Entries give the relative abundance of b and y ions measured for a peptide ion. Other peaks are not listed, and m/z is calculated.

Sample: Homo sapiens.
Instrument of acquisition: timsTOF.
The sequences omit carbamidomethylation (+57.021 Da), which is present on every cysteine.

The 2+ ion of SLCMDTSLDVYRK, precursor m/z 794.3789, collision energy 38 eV
361.154|606 "b3";680.373|1000 "y5";708.269|372 "b6";793.457|241 "y6";880.489|226 "y7";981.536|241 "y8";
1096.563|255 "y9";1227.604|591 "y10";1387.634|387 "y11"

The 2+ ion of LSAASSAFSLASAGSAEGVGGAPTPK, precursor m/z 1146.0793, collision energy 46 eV
244.166|1000 "y2";442.266|560 "y4";735.367|798 "b8";822.399|589 "b9";935.483|433 "b10";983.516|567 "y11";
1070.548|313 "y12";1127.569|343 "y13";1164.589|381 "b13";1285.638|403 "y15";1308.643|455 "b15"

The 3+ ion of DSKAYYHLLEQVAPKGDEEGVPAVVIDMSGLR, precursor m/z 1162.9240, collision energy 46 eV
579.321|462 "y11^2";678.324|222 "y6";791.408|165 "y7";872.433|1000 "y17^2";872.457|330 "b15^2";890.476|151 "y8";
1060.582|118 "y10";1157.635|226 "y11";1165.569|226 "b21^2";1256.703|136 "y12";1313.725|172 "y13"

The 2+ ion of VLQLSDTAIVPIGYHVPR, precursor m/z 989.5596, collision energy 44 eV
272.172|370 "y2";341.218|416 "b3";371.240|150 "y3";454.302|131 "b4";508.299|290 "y4";541.334|209 "b5";
656.361|407 "b6";671.362|99 "y5";728.384|134 "y6";757.409|279 "b7";828.446|531 "b8";841.468|86 "y7";
938.521|1000 "y8";941.530|225 "b9";1037.589|153 "y9";1040.599|456 "b10";1137.651|156 "b11";1150.673|231 "y10";
1221.710|123 "y11";1250.735|185 "b12";1322.758|96 "y12";1437.785|212 "y13";1470.820|126 "b14";1524.817|150 "y14";
1607.879|172 "b15";1637.901|134 "y15"

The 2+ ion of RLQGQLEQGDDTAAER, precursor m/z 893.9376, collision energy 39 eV
455.272|764 "b4";547.283|1000 "y5";662.310|697 "y6";696.415|1000 "b6";962.417|663 "y9";1125.565|348 "b10";
1240.592|371 "b11"